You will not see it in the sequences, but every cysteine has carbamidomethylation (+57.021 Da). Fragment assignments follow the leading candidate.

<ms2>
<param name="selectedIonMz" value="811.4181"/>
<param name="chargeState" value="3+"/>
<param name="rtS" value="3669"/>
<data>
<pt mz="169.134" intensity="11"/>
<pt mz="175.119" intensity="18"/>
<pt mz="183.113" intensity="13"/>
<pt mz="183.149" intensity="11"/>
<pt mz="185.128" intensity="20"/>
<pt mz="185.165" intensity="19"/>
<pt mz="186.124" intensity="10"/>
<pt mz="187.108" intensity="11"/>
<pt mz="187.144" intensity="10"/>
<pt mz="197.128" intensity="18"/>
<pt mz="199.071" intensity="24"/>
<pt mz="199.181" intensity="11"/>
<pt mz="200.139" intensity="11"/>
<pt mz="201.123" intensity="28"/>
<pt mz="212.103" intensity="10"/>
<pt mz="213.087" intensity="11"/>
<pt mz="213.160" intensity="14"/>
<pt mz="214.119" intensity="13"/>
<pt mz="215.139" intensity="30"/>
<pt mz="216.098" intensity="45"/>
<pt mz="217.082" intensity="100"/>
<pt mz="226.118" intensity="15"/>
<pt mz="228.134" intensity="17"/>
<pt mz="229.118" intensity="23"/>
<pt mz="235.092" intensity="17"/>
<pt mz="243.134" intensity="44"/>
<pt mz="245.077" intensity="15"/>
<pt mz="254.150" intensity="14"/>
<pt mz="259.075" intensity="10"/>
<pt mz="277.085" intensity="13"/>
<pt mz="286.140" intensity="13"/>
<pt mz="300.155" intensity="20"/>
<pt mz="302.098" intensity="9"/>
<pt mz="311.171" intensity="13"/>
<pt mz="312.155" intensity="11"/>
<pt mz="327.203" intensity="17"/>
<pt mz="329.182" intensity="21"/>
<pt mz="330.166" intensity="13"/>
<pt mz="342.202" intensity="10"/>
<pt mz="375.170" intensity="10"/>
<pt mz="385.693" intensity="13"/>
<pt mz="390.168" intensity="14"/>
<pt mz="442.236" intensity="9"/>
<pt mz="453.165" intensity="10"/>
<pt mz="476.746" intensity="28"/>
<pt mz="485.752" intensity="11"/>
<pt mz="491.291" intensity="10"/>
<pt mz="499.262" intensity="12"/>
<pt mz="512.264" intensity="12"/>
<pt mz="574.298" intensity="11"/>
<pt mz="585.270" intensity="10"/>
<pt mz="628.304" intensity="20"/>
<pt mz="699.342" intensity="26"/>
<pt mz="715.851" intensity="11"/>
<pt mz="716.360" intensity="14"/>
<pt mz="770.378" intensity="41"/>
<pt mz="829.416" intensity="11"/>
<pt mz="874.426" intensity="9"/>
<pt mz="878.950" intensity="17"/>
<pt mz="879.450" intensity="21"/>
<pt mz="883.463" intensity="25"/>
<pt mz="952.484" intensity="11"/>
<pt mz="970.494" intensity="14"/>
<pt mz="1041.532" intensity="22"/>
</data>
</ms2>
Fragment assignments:
mz,ion
235.092,y2 +ES
499.262,b6
628.304,b7 +E
699.342,b8 +A
770.378,b9 +A
385.693,b9++
883.463,b10 +L
442.236,b10++
970.494,b11 +S
485.752,b11++
1041.532,b12 +A
715.851,b15++ +LEM(ox)
829.416,b17++ +IN
878.950,b18++ +V
217.082,y2-H2O
330.166,y3-H2O
952.484,b11-H2O
476.746,b11-H2O++
512.264,b12-H2O++
311.171,int LSQ-H2O
327.203,int INV
329.182,int LSQ
375.170,int M(ox)IN
390.168,int LEM(ox)
879.450,b18++ M+1
Candidates, best first:
* AGNKGAEAALSALEM(ox)INVLSQIES: probable, 90%
Formula: C102H174N28O38S | Matched intensity: 45% | Bonds covered: 11 of 23 | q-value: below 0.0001 | Protein: 6,7-dimethyl-8-ribityllumazine synthase (ribH, B6EI99) | Protein's organism: Aliivibrio salmonicida | Stretches of unproven order: A1-A6, L13-M15, I16-N17, L19-I22, E23-S24

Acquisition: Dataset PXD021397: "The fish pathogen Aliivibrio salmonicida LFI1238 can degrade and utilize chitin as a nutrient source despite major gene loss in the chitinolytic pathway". Biological source: Aliivibrio salmonicida LFI1238. Sample conditions: strain: LFI1238; medium: minimal medium with 1% beta-chitin as sole carbon source; time: mid-exponential phase. The proteins had been digested by trypsin. Which instrument and fragmentation? Q Exactive and HCD.